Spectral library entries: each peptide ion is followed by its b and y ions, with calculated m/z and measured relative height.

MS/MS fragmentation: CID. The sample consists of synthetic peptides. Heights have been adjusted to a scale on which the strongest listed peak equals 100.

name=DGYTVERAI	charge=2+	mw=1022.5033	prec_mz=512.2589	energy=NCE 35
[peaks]
173.056 = 2.0 [b2]
203.139 = 7.0 [y2]
336.119 = 28.0 [b3]
344.703 = 2.0 [y6^2]
359.240 = 18.0 [y3]
411.193 = 4.0 [b7^2]
426.235 = 27.0 [y7^2]
437.167 = 33.0 [b4]
446.712 = 36.0 [b8^2]
454.745 = 37.0 [y8^2]
488.283 = 86.0 [y4]
536.235 = 15.0 [b5]
587.351 = 55.0 [y5]
665.278 = 9.0 [b6]
688.399 = 100.0 [y6]
821.379 = 15.0 [b7]
851.462 = 2.0 [y7]
892.416 = 30.0 [b8]

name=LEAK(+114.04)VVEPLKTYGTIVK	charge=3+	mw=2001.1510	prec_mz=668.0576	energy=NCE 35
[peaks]
230.660 = 1.0 [y4^2]
243.134 = 11.0 [b2]
246.181 = 2.0 [y2]
259.171 = 2.0 [y5^2]
314.171 = 6.0 [b3]
328.192 = 4.0 [b5^2]
340.703 = 2.0 [y6^2]
359.265 = 1.0 [y3]
442.248 = 2.0 [b7^2]
455.274 = 5.0 [y8^2]
460.313 = 10.0 [y4]
490.774 = 14.0 [b8^2]
511.816 = 3.0 [y9^2]
517.334 = 8.0 [y5]
547.316 = 4.0 [b9^2]
556.309 = 11.0 [b4]
560.342 = 40.0 [y10^2]
611.364 = 8.0 [b10^2]
624.864 = 45.0 [y11^2]
655.377 = 69.0 [b5]
661.888 = 14.0 [b11^2]
674.398 = 5.0 [y12^2]
680.398 = 17.0 [y6]
723.932 = 58.0 [y13^2]
743.419 = 6.0 [b12^2]
754.446 = 14.0 [b6]
771.930 = 3.0 [b13^2]
781.445 = 17.0 [y7]
822.454 = 6.0 [b14^2]
845.001 = 24.0 [y14^2]
878.996 = 14.0 [b15^2]
880.519 = 100.0 [y15^2]
883.488 = 20.0 [b7]
909.540 = 12.0 [y8]
928.530 = 10.0 [b16^2]
945.041 = 18.0 [y16^2]
980.541 = 6.0 [b8]
1022.624 = 3.0 [y9]
1093.625 = 2.0 [b9]
1119.677 = 6.0 [y10]
1248.720 = 1.0 [y11]

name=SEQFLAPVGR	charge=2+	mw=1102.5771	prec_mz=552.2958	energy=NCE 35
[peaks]
175.119 = 3.0 [y1]
217.082 = 5.0 [b2]
232.140 = 4.0 [y2]
331.209 = 2.0 [y3]
345.140 = 11.0 [b3]
428.262 = 100.0 [y4]
444.259 = 34.0 [y8^2]
492.209 = 21.0 [b4]
499.299 = 75.0 [y5]
605.293 = 47.0 [b5]
612.383 = 33.0 [y6]
676.330 = 69.0 [b6]
759.451 = 27.0 [y7]
773.383 = 3.0 [b7]
872.451 = 4.0 [b8]
887.510 = 8.0 [y8]
929.473 = 11.0 [b9]

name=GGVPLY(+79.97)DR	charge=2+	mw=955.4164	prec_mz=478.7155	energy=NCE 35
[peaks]
214.119 = 5.0 [b3]
372.160 = 100.0 [y5^2]
421.694 = 3.0 [y6^2]
450.205 = 8.0 [y7^2]
533.176 = 1.0 [y3]
743.312 = 22.0 [y5]

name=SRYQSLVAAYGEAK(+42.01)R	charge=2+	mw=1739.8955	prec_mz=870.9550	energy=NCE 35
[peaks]
244.140 = 2.0 [b2]
345.224 = 6.0 [y2]
407.204 = 5.0 [b3]
416.262 = 44.0 [y3]
453.246 = 2.0 [b8^2]
454.235 = 2.0 [y8^2]
488.764 = 1.0 [b9^2]
535.262 = 8.0 [b4]
545.304 = 7.0 [y4]
560.311 = 4.0 [y10^2]
570.296 = 5.0 [b10^2]
598.807 = 1.0 [b11^2]
602.326 = 31.0 [y5]
603.828 = 5.0 [y11^2]
622.294 = 7.0 [b5]
663.328 = 3.0 [b12^2]
667.857 = 3.0 [y12^2]
735.378 = 13.0 [b6]
749.388 = 3.0 [y13^2]
765.389 = 42.0 [y6]
783.899 = 2.0 [b14^2]
827.439 = 10.0 [y14^2]
834.447 = 48.0 [b7]
836.426 = 50.0 [y7]
905.484 = 28.0 [b8]
907.463 = 100.0 [y8]
976.521 = 43.0 [b9]
1006.532 = 67.0 [y9]
1119.616 = 31.0 [y10]
1139.584 = 35.0 [b10]
1196.606 = 15.0 [b11]
1206.648 = 44.0 [y11]
1325.648 = 91.0 [b12]
1334.706 = 19.0 [y12]
1396.686 = 18.0 [b13]
1497.770 = 55.0 [y13]
1566.791 = 41.0 [b14]

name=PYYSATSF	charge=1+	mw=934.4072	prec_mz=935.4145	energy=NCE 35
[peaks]
424.187 = 41.3 [b3]
425.203 = 3.2 [y4]
511.219 = 27.0 [b4]
512.235 = 11.1 [y5]
582.256 = 49.2 [b5]
675.298 = 44.4 [y6]
683.304 = 93.7 [b6]
770.336 = 100.0 [b7]
838.362 = 4.8 [y7]

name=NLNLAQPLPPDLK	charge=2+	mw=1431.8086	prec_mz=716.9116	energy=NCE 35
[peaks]
228.134 = 7.0 [b2]
260.197 = 3.0 [y2]
341.710 = 2.0 [y6^2]
342.177 = 6.0 [b3]
375.224 = 3.0 [y3]
454.266 = 3.0 [y8^2]
455.261 = 19.0 [b4]
472.277 = 8.0 [y4]
489.785 = 2.0 [y9^2]
526.298 = 19.0 [b5]
546.327 = 5.0 [y10^2]
569.329 = 100.0 [y5]
603.348 = 10.0 [y11^2]
654.357 = 37.0 [b6]
659.890 = 7.0 [y12^2]
682.413 = 9.0 [y6]
751.410 = 4.0 [b7]
779.466 = 73.0 [y7]
864.494 = 60.0 [b8]
907.525 = 29.0 [y8]
961.547 = 6.0 [b9]
978.562 = 33.0 [y9]
1091.646 = 9.0 [y10]
1173.626 = 8.0 [b11]
1205.689 = 11.0 [y11]
1286.710 = 8.0 [b12]

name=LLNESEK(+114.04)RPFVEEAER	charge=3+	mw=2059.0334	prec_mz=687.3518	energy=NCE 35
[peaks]
227.175 = 5.0 [b2]
341.218 = 3.0 [b3]
375.199 = 2.0 [y3]
470.261 = 3.0 [b4]
488.740 = 3.0 [y8^2]
504.241 = 3.0 [y4]
542.791 = 8.0 [b8^2]
557.293 = 2.0 [b5]
566.791 = 19.0 [y9^2]
591.317 = 2.0 [b9^2]
633.284 = 6.0 [y5]
664.852 = 2.0 [b10^2]
714.386 = 3.0 [b11^2]
732.352 = 4.0 [y6]
752.381 = 17.0 [y11^2]
778.907 = 3.0 [b12^2]
795.897 = 37.0 [y12^2]
843.428 = 3.0 [b13^2]
860.418 = 22.0 [y13^2]
879.421 = 2.0 [y7]
917.440 = 100.0 [y14^2]
928.473 = 4.0 [b7]
943.468 = 4.0 [b15^2]
973.982 = 6.0 [y15^2]
976.473 = 11.0 [y8]
1084.575 = 2.0 [b8]

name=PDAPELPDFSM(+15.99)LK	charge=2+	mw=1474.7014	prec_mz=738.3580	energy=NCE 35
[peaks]
213.087 = 4.0 [b2]
284.124 = 15.0 [b3]
381.177 = 1.0 [b4]
407.232 = 1.0 [y3]
427.210 = 1.0 [y7^2]
494.264 = 4.0 [y4]
510.219 = 9.0 [b5]
596.800 = 24.0 [y10^2]
623.304 = 39.0 [b6]
632.318 = 38.0 [y11^2]
641.333 = 15.0 [y5]
689.832 = 2.0 [y12^2]
720.356 = 14.0 [b7]
756.360 = 2.0 [y6]
835.383 = 11.0 [b8]
853.412 = 100.0 [y7]
966.496 = 17.0 [y8]
982.452 = 3.0 [b9]
1095.539 = 7.0 [y9]
1192.592 = 57.0 [y10]
1216.519 = 1.0 [b11]
1263.629 = 8.0 [y11]
1329.603 = 3.0 [b12]
1378.656 = 2.0 [y12]

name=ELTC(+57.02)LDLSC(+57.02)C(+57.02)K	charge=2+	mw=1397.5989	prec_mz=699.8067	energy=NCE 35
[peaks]
243.134 = 3.0 [b2]
307.143 = 9.0 [y2]
344.182 = 3.0 [b3]
467.174 = 38.0 [y3]
504.212 = 3.0 [b4]
528.220 = 16.0 [y8^2]
554.206 = 100.0 [y4]
578.743 = 68.0 [y9^2]
617.296 = 9.0 [b5]
635.285 = 2.0 [y10^2]
667.290 = 40.0 [y5]
732.323 = 7.0 [b6]
782.317 = 95.0 [y6]
845.407 = 15.0 [b7]
895.401 = 41.0 [y7]
932.439 = 7.0 [b8]
1055.432 = 26.0 [y8]
1092.470 = 2.0 [b9]
1156.479 = 22.0 [y9]
1252.501 = 3.0 [b10]

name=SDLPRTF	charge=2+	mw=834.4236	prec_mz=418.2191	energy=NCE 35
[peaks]
166.086 = 4.0 [y1]
203.066 = 13.0 [b2]
267.134 = 2.0 [y2]
316.150 = 35.0 [b3]
317.190 = 26.0 [y5^2]
423.235 = 2.0 [y3]
520.288 = 100.0 [y4]
569.304 = 1.0 [b5]
633.372 = 26.0 [y5]
670.352 = 3.0 [b6]

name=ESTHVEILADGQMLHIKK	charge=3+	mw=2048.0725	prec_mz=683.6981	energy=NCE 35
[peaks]
217.082 = 1.0 [b2]
275.208 = 10.0 [y2]
319.721 = 2.0 [y5^2]
342.153 = 2.0 [b6^2]
385.241 = 5.0 [y6^2]
388.292 = 9.0 [y3]
449.271 = 2.0 [y7^2]
455.188 = 8.0 [b4]
477.781 = 100.0 [y8^2]
490.756 = 2.0 [b9^2]
525.351 = 24.0 [y4]
535.295 = 8.0 [y9^2]
548.269 = 3.0 [b10^2]
554.257 = 11.0 [b5]
570.813 = 15.0 [y10^2]
576.780 = 3.0 [b11^2]
627.355 = 18.0 [y11^2]
638.435 = 24.0 [y5]
640.810 = 16.0 [b12^2]
706.330 = 4.0 [b13^2]
748.419 = 66.0 [y13^2]
762.872 = 12.0 [b14^2]
769.475 = 21.0 [y6]
796.384 = 15.0 [b7]
797.953 = 70.0 [y14^2]
831.401 = 15.0 [b15^2]
866.482 = 32.0 [y15^2]
887.943 = 21.0 [b16^2]
897.534 = 7.0 [y7]
909.468 = 11.0 [b8]
917.006 = 17.0 [y16^2]
951.991 = 46.0 [b17^2]
954.555 = 13.0 [y8]
980.505 = 9.0 [b9]
1069.582 = 13.0 [y9]
1095.532 = 11.0 [b10]
1140.619 = 8.0 [y10]
1152.553 = 1.0 [b11]
1253.703 = 1.0 [y11]
1280.612 = 1.0 [b12]

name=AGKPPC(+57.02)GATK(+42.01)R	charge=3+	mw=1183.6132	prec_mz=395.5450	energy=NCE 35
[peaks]
129.066 = 16.0 [b2]
175.119 = 2.0 [y1]
223.640 = 6.0 [y3^2]
226.137 = 3.0 [b5^2]
257.161 = 5.0 [b3]
259.158 = 5.0 [y4^2]
287.669 = 2.0 [y5^2]
306.152 = 33.0 [b6^2]
334.663 = 7.0 [b7^2]
345.224 = 9.0 [y2]
354.214 = 2.0 [b4]
367.684 = 3.0 [y6^2]
370.181 = 21.0 [b8^2]
416.211 = 3.0 [y7^2]
420.705 = 2.0 [b9^2]
446.272 = 40.0 [y3]
451.266 = 5.0 [b5]
464.737 = 27.0 [y8^2]
517.309 = 9.0 [y4]
528.785 = 53.0 [y9^2]
557.295 = 100.0 [y10^2]
574.331 = 41.0 [y5]
611.297 = 13.0 [b6]
668.318 = 4.0 [b7]
739.356 = 2.0 [b8]